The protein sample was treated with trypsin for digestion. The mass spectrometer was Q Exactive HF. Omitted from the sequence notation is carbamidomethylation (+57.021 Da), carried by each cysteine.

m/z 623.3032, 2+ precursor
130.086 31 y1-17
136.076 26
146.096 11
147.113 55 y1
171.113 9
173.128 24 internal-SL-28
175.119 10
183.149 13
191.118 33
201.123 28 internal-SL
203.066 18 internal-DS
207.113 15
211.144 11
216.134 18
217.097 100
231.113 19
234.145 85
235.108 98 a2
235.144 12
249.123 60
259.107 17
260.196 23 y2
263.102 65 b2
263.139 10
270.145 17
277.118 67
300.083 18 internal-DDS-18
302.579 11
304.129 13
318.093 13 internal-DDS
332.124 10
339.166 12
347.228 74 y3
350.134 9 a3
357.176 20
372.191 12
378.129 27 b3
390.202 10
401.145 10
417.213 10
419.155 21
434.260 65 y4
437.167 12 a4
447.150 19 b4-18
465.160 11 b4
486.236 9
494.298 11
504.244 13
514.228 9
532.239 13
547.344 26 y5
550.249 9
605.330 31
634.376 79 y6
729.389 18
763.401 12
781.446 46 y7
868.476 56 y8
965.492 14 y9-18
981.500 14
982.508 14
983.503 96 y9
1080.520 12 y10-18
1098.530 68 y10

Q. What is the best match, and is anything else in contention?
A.
1) FDDSFSLSSIK | very high, 99%